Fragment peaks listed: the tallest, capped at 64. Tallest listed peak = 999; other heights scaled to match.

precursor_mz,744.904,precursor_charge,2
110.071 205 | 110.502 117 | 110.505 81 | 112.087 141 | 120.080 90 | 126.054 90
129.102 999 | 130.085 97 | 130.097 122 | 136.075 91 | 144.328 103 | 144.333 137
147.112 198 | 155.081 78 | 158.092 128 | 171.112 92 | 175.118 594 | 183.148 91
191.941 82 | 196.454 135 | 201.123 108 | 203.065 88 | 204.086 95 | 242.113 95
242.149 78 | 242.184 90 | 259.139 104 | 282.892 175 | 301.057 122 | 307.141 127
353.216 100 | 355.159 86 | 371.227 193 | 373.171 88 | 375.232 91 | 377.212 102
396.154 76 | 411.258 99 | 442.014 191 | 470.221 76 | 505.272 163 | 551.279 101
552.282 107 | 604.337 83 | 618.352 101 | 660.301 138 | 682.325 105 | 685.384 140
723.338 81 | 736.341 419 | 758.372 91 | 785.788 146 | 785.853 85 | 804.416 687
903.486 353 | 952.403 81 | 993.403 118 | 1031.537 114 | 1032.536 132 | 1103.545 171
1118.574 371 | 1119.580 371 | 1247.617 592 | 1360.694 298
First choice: KLESQVGELQTTR, high, 99%
Explained intensity: 45%
Bonds covered: 10 of 12
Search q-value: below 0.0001
Protein: Early endosome antigen 1 (EEA1, A0A671X967)
Location: 723-735
Neutral mass: 1487.793 Da
Stretches of unproven order: G7-E8
Marked peaks: 175.12 (y1); 377.21 (y3); 505.27 (y4); 618.35 (y5); 804.42 (y7); 903.49 (y8); 1031.54 (y9); 1118.57 (y10); 1247.62 (y11); 1360.69 (y12); 242.18 (b2); 371.23 (b3); 685.38 (b6); 158.09 (y1-NH3); 259.14 (y2-NH3); 551.28 (y10-NH3 2+); 353.22 (b3-H2O); 112.09 (R-NH3 immonium); 1032.54 (y9 13C); 1119.58 (y10 13C)

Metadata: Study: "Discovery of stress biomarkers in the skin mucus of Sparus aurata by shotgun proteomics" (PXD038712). Sampled organism(s): Sparus aurata. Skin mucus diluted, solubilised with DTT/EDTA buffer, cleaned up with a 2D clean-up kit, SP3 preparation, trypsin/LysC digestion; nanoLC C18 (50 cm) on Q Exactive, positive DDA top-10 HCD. Enzyme used for proteolysis: trypsin. Data were collected on Q Exactive.